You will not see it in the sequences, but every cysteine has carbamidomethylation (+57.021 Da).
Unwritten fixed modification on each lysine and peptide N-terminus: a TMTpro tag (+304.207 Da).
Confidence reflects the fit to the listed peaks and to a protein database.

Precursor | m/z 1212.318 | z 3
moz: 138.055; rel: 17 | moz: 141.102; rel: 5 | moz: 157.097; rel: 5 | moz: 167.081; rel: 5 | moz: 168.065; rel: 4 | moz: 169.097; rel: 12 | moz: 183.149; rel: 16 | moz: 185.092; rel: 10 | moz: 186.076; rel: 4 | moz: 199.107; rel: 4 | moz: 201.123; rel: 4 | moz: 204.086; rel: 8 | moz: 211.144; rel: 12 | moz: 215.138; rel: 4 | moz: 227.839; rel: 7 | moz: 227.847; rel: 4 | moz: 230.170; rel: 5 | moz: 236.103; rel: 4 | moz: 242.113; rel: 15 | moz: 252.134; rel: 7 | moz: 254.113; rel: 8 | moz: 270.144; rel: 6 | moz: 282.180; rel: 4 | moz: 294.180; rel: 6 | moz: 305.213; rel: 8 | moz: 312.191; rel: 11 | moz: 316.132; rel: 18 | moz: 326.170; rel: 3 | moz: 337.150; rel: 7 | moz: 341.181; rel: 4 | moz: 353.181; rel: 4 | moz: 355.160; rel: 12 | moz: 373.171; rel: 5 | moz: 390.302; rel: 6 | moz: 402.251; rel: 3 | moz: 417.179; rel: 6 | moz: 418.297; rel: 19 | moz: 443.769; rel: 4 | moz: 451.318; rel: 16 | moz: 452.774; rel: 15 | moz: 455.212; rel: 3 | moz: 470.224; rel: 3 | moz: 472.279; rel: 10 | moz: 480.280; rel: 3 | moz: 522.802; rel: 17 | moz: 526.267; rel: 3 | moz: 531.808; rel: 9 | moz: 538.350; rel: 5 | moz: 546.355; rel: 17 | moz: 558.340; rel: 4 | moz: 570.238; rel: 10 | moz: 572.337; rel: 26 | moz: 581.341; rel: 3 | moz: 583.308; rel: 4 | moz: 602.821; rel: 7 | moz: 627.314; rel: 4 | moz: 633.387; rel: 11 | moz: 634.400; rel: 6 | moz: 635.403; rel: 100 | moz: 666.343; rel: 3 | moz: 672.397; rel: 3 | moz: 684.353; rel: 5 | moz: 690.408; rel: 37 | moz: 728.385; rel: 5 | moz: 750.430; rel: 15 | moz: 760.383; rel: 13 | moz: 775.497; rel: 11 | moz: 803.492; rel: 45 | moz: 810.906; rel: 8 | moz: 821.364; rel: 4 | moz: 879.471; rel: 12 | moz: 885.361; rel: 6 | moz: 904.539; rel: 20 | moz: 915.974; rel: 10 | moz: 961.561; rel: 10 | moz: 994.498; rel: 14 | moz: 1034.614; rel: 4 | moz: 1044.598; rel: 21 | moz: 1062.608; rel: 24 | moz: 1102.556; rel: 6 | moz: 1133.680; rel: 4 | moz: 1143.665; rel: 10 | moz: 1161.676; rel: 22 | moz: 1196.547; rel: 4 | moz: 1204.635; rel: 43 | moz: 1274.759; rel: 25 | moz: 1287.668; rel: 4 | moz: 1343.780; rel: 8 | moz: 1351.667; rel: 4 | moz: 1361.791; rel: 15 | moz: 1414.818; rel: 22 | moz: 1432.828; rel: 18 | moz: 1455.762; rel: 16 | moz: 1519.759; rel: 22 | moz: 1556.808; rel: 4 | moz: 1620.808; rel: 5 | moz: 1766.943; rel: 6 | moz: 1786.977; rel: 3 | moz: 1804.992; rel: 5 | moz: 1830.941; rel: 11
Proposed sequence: IQSGITGTVISAPSSTPITPAM(ox)PLDEDPSK, confident, 99%
Modified residues: oxidation on M22; Formula: C146[13C]14H266N34[15N]4O54S; Explained intensity: 79%; From protein: Zinc finger protein 532 (ZNF532, Q9HCE3); Protein positions: 719-748; Species: Homo sapiens
Fragment matches:
| m/z | ion |
|---|---|
| 141.102 | AP-CO internal |
| 157.097 | PS-CO internal |
| 167.081 | PS-H2O internal |
| 169.097 | AP internal |
| 183.149 | PI-CO internal |
| 185.092 | PS internal |
| 199.107 | TP internal |
| 201.123 | TV internal |
| 211.144 | PI internal |
| 215.138 | IT internal |
| 252.134 | TPA-H2O internal |
| 270.144 | TPA internal |
| 294.180 | TPI-H2O internal |
| 305.213 | tag ion |
| 312.191 | TPI internal |
| 316.132 | PAM(ox) internal |
| 326.170 | PLD internal |
| 373.171 | PSST internal |
| 390.302 | a1 |
| 417.179 | TPAM(ox) internal |
| 418.297 | b1 |
| 451.318 | y1 |
| 455.212 | PLDE internal |
| 470.224 | PSSTP internal |
| 480.280 | PITPA internal |
| 526.267 | PAM(ox)PL internal |
| 538.350 | y2 |
| 546.355 | b2 |
| 570.238 | PLDED internal |
| 583.308 | PSSTPI internal |
| 602.821 | y8^2+ |
| 627.314 | PITPAM(ox) internal |
| 633.387 | b3 |
| 635.403 | y3 |
| 672.397 | b4-H2O |
| 690.408 | b4 |
| 728.385 | y11-CH4SO^2+ |
| 750.430 | y4 |
| 760.383 | y11^2+ |
| 775.497 | a5 |
| 803.492 | b5 |
| 810.906 | y12^2+ |
| 879.471 | y5 |
| 904.539 | b6 |
| 915.974 | y14^2+ |
| 961.561 | b7 |
| 994.498 | y6 |
| 1034.614 | a8 |
| 1044.598 | b8-H2O |
| 1062.608 | b8 |
| 1133.680 | a9 |
| 1143.665 | b9-H2O |
| 1161.676 | b9 |
| 1204.635 | y8 |
| 1274.759 | b10 |
| 1287.668 | y9-CH4SO |
| 1343.780 | b11-H2O |
| 1351.667 | y9 |
| 1361.791 | b11 |
| 1414.818 | b12-H2O |
| 1432.828 | b12 |
| 1455.762 | y11-CH4SO |
| 1519.759 | y11 |
| 1556.808 | y12-CH4SO |
| 1620.808 | y12 |
| 1766.943 | y14-CH4SO |
| 1786.977 | b16-H2O |
| 1804.992 | b16 |
| 1830.941 | y14 |

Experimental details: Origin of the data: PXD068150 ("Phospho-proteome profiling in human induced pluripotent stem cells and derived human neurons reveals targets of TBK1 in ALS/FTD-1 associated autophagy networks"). Taxonomy: Homo sapiens. The sample: method: TMTpro 18-plex, Orbitrap HCD MS2. enzyme=trypsin. Fragmented using HCD.